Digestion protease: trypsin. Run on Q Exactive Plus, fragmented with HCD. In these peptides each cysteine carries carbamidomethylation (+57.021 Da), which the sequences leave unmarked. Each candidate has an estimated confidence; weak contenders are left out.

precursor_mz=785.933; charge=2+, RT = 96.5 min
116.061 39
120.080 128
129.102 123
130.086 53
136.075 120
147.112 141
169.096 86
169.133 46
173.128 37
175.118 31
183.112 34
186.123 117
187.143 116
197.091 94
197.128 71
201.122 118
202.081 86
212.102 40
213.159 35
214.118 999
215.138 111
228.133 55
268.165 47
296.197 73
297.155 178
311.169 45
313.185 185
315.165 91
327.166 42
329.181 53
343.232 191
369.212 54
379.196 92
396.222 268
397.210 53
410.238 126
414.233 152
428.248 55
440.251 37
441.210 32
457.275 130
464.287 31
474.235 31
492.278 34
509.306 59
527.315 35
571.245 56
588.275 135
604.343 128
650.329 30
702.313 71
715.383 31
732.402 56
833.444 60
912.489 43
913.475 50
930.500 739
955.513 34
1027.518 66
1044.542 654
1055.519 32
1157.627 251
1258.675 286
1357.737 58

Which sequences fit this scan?
VNVTINPTQFNPVK [0.99]

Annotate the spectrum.
120.08 imm(F); 129.10 y1-H2O+; 130.09 y1-NH3+; 147.11 y1+; 169.13 PV-CO internal; 173.13 VT-CO internal; 183.11 VT-H2O internal; 186.12 a2+; 187.14 TI-CO internal; 197.09 b2-NH3+; 197.13 PV internal; 201.12 VT internal; 212.10 NP internal; 214.12 b2+; 215.14 TI internal; 228.13 IN internal; 297.16 NVT-H2O internal; 311.17 NPV internal; 313.19 b3+; 315.17 NVT internal; 327.17 PTQ internal; 329.18 TIN internal; 343.23 y3+; 396.22 b4-H2O+; 397.21 b4-NH3+; 414.23 b4+; 428.25 NVTI internal; 440.25 y4-NH3+; 441.21 NPTQ internal; 457.28 y4+; 474.24 PTQF internal; 509.31 b5-H2O+; 527.32 b5+; 588.28 PTQFN internal; 604.34 y5+; 732.40 y6+; 833.44 y7+; 912.49 y8-H2O+; 913.48 y8-NH3+; 930.50 y8+; 1027.52 y9-NH3+; 1044.54 y9+; 1157.63 y10+; 1258.68 y11+; 1357.74 y12+

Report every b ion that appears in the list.
b2, b3, b4 and b5.

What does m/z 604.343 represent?
The peak at m/z 604.343 is assigned to y5+, which represents the last 5 residues (FNPVK), charge 1+.

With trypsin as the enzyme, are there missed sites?
There are none.